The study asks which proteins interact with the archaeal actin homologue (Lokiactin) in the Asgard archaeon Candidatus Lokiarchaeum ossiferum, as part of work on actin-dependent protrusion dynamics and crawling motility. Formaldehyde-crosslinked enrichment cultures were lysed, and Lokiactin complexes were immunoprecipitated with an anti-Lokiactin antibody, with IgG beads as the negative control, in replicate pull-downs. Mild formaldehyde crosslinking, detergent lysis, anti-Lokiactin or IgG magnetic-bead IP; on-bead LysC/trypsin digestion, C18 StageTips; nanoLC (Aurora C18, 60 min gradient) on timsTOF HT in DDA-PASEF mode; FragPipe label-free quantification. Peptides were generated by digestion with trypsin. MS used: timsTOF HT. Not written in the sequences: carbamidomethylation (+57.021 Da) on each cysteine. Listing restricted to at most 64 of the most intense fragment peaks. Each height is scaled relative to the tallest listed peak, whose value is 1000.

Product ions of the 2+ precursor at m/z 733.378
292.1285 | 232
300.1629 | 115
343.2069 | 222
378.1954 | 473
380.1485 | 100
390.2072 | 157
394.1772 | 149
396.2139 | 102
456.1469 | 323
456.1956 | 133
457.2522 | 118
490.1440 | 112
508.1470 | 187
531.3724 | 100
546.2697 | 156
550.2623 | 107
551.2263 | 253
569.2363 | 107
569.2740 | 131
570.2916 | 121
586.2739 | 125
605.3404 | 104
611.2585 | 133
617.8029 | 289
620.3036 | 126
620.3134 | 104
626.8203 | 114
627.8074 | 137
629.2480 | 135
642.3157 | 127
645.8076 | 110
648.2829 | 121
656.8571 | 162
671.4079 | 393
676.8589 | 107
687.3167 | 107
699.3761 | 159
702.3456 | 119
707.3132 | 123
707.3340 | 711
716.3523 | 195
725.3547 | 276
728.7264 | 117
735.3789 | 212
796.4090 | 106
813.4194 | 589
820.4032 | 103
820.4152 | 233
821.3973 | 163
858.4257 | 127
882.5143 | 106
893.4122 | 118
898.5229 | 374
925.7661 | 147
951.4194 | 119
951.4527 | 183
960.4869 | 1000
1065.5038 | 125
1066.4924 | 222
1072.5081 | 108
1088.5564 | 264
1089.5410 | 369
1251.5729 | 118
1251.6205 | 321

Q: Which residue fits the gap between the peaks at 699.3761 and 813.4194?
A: Peak-to-peak difference 114.0433; matches asparagine (N), residue mass 114.0429.

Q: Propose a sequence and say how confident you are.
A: TIYQFNELNAPR [0.99]

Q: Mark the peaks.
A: 343.21 (y3 +APR), 457.25 (y4 +N), 699.38 (y6 +EL), 813.42 (y7 +N), 960.49 (y8 +F), 1088.56 (y9 +Q), 1251.62 (y10 +Y), 378.20 (b3 +TIY), 796.41 (y7-NH3), 617.80 (y10-NH3²⁺)